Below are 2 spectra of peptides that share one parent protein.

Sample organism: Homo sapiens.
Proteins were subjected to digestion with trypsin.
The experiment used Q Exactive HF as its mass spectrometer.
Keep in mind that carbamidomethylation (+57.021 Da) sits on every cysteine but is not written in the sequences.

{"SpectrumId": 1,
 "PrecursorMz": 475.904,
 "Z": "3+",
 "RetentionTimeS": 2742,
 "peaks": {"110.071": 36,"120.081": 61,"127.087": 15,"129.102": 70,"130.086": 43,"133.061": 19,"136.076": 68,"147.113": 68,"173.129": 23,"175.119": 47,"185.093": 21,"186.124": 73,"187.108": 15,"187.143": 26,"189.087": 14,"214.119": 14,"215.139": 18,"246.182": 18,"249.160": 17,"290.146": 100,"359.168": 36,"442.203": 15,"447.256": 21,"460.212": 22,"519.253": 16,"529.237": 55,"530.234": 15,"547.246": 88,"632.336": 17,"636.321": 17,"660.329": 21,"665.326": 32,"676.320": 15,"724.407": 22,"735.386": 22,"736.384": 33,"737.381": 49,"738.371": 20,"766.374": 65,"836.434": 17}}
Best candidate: RSDTSLTW[+31.9898]NSVK (probable)
Ions assigned:
mz,ion
129.102,y1-H2O+
130.086,y1-NH3+
147.113,y1+
246.182,y2+
359.168,b3+
442.203,b4-H2O+
447.256,y4+
460.212,b4+
519.253,a5+
529.237,b5-H2O+
547.246,b5+
632.336,a6+
660.329,b6+
665.326,y5+
766.374,y6+

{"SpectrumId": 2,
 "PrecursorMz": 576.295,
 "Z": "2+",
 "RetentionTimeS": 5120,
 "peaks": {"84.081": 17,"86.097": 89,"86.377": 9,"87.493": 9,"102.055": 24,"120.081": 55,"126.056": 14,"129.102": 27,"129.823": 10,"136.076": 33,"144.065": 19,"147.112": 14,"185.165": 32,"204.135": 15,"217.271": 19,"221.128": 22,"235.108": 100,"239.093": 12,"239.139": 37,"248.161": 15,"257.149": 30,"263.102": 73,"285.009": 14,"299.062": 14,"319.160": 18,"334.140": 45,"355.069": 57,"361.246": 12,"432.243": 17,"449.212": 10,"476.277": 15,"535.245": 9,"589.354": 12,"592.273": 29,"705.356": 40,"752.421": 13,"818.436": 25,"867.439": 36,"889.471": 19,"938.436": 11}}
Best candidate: DFALLCLDGK (probable)
Ions assigned:
mz,ion
84.081,Imm-K-NH3
86.097,Imm-L/I
120.081,Imm-F
129.102,y1-H2O+
147.112,y1+
204.135,y2+
235.108,a2+
263.102,b2+
319.160,y3+
334.140,b3+
432.243,y4+
592.273,y5+
705.356,y6+
818.436,y7+
889.471,y8+

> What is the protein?
Lactotransferrin (LTF, P02788).

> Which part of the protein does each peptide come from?
RSDTSLTWNSVK (462-473), DFALLCLDGK (589-598).

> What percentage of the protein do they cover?
Of the 710 residues in the protein, the peptides cover 22, or 3%.